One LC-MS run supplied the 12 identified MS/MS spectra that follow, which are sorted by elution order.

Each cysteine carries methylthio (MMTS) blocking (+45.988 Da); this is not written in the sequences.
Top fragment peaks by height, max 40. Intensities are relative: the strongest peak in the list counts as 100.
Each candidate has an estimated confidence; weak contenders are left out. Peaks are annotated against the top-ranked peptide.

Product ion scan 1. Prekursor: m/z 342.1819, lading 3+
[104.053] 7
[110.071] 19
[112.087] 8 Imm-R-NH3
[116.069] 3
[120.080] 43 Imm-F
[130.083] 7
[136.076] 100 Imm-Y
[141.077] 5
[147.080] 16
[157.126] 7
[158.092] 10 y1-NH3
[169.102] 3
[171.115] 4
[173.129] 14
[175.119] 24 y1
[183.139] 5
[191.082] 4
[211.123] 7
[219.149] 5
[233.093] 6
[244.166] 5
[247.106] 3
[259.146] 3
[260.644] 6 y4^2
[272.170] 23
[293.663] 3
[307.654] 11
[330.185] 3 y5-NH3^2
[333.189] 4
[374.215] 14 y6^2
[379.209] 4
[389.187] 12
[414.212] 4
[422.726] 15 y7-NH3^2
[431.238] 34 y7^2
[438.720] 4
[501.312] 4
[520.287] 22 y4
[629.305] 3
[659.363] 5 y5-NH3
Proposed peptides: {"YNARPTFR": "good"}

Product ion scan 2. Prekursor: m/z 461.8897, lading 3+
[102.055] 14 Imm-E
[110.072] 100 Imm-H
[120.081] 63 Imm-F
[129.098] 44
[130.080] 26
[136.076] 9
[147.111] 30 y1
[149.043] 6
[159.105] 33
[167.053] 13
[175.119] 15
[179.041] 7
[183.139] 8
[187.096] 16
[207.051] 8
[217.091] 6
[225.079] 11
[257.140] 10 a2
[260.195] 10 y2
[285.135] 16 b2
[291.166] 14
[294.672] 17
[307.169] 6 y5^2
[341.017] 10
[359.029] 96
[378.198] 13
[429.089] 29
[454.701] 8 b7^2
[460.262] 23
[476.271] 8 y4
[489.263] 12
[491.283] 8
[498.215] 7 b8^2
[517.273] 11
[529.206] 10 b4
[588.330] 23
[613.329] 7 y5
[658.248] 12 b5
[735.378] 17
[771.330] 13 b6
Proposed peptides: {"HFEDELHSELK": "firm"}

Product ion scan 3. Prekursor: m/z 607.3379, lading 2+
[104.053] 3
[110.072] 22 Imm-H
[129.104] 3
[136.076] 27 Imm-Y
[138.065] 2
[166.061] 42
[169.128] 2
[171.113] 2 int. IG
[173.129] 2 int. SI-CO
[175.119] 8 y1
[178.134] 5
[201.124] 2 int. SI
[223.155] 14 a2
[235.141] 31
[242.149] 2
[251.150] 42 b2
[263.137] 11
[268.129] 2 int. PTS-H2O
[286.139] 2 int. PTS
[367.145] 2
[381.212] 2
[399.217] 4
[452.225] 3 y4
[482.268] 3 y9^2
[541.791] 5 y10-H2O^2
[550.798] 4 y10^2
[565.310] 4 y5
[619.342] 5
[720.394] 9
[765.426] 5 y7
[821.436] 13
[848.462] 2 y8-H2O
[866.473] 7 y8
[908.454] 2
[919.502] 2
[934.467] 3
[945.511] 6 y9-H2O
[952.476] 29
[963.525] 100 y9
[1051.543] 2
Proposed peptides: {"IHPTSIIGGYR": "firm"}
Apparently also in the isolation window: YVMTTTTLER (2+, m/z 607.81): b2 263.137, y5 619.342, y6 720.394, y7 821.436, y8 952.476, y9 1051.543

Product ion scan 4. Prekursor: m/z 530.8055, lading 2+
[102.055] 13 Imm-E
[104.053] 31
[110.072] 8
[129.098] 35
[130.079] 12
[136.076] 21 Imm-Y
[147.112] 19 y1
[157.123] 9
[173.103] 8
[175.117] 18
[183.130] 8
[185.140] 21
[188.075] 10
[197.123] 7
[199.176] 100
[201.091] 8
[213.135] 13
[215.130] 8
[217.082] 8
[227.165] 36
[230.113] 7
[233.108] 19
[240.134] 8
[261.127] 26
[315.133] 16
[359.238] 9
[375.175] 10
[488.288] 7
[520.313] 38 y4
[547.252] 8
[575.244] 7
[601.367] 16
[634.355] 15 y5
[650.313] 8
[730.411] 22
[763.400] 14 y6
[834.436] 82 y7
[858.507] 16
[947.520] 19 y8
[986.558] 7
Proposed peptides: {"LLAENPYIK": "firm"}
Apparently also in the isolation window: MEDETQKELEALR (3+, m/z 531.26): y1 175.117, y3 359.238, y5 601.367, y6 730.411, y7 858.507, y8 986.558

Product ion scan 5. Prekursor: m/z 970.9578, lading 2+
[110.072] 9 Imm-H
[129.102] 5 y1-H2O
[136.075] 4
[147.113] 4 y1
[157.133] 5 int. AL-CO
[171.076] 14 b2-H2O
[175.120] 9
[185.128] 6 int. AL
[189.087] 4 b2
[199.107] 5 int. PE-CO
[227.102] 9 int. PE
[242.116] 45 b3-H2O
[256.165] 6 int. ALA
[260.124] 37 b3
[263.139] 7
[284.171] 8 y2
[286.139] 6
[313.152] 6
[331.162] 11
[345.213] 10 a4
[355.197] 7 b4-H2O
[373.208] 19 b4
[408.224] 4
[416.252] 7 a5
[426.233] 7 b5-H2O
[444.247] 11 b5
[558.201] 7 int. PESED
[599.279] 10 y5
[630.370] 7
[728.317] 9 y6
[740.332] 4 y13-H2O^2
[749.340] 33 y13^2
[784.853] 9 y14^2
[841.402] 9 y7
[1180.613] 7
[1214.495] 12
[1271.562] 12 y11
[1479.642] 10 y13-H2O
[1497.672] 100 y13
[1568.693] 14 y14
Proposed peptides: {"STALAPESEDVLEAEDHK": "firm"}

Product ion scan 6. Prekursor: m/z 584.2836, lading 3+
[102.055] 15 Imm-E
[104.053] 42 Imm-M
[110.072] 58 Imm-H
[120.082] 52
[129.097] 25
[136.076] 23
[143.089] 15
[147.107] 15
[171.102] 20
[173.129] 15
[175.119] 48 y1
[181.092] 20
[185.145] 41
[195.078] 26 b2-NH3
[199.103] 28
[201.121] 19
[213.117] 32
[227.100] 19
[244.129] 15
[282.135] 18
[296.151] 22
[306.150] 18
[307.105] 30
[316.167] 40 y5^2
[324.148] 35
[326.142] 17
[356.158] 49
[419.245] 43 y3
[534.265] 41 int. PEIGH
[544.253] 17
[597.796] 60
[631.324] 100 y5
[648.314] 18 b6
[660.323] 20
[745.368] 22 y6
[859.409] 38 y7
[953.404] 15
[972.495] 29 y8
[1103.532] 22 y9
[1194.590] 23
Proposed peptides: {"NPEIGHMLNNPDIMR": "firm"}

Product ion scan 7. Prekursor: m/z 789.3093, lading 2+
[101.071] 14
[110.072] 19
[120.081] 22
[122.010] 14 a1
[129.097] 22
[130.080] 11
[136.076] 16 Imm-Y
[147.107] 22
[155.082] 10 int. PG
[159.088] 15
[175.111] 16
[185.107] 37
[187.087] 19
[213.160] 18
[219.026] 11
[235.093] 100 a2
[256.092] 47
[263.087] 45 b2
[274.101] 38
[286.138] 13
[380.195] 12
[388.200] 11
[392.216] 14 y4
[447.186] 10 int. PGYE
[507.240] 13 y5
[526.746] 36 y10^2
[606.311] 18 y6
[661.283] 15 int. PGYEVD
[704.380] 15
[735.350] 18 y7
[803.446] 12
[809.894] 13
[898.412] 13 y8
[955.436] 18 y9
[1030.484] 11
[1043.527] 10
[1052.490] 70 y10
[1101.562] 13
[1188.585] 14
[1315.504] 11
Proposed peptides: {"CICNPGYEVDSTGK": "firm"}

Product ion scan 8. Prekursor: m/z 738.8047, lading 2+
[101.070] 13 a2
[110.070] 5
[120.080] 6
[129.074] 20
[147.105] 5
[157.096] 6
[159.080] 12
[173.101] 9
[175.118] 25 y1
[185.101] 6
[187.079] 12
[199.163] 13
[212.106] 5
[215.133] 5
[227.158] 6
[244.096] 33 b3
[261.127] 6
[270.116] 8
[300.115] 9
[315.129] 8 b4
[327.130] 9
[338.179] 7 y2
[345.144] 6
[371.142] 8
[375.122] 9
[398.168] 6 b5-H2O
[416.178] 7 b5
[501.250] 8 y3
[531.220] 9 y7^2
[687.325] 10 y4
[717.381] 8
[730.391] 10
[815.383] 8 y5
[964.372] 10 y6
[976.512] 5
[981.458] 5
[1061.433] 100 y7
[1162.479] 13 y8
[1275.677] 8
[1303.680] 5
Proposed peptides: {"GADATPCQWYYR": "firm"}

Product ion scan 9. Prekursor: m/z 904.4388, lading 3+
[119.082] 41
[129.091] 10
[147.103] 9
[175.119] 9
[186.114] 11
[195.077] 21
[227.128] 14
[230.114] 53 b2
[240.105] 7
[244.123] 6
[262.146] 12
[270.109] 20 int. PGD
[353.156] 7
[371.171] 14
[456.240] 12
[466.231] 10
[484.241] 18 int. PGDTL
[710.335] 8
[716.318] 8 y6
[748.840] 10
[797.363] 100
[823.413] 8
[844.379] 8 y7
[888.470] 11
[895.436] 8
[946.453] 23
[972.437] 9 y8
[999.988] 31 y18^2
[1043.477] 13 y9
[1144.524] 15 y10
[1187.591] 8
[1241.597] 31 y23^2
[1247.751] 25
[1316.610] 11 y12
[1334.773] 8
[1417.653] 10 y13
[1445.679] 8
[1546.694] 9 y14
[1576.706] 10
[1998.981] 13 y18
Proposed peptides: {"TQPGDTLPEILETTATAQQESEHSK": "good"}

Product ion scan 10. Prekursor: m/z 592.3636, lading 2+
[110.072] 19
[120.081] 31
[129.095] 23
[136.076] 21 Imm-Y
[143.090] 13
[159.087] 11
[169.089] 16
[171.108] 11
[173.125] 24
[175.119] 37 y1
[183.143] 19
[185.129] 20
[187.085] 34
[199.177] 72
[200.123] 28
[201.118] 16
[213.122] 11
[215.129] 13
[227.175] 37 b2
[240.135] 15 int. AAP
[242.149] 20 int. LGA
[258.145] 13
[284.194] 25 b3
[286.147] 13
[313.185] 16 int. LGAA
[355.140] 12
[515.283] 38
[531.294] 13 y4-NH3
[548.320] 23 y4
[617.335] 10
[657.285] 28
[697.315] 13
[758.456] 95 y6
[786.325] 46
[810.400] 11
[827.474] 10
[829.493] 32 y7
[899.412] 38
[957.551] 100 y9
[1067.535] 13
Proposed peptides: {"LLGAAPLPYLR": "firm"}
Apparently also in the isolation window: ISGLIYEETR (2+, m/z 590.81): b3 258.145, y5 697.315, y6 810.400, y9 1067.535

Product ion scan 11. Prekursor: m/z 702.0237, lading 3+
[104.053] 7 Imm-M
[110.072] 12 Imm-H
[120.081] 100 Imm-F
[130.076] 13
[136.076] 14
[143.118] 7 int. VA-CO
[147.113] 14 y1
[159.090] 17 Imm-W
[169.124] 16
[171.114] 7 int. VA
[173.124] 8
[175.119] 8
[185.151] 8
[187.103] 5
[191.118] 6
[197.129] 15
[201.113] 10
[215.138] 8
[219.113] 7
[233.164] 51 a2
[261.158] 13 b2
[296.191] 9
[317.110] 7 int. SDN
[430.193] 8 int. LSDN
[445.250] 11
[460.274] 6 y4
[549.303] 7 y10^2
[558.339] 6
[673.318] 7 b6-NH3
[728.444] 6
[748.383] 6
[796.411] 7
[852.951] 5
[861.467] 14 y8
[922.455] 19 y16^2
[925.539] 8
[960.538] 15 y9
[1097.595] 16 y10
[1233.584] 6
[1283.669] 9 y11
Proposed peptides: {"FLSDNLMWHVSSQVAELK": "good"}

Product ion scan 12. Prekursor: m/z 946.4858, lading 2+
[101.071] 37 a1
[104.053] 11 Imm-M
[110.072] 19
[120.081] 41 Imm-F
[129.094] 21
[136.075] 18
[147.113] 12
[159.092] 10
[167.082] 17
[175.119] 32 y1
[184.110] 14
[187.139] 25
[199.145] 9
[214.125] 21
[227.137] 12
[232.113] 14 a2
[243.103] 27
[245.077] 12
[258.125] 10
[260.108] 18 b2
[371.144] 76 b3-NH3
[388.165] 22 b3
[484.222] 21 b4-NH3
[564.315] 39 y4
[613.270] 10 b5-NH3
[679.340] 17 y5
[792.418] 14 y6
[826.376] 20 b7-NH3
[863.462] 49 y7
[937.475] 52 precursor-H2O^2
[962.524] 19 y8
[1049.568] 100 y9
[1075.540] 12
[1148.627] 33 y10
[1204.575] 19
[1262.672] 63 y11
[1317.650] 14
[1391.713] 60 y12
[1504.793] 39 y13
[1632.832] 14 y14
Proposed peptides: {"QMQLENVSVALDFLER": "firm"}

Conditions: The sample was prepared from Gallus gallus. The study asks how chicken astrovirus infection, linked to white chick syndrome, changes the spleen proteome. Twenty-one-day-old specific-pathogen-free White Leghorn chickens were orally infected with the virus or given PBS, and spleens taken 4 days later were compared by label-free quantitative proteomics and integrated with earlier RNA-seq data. Sample conditions: strain: specific-pathogen-free White Leghorn; material: spleen; time: 4 days post-infection. Enzyme used for proteolysis: trypsin. Analysis was carried out on Q Exactive.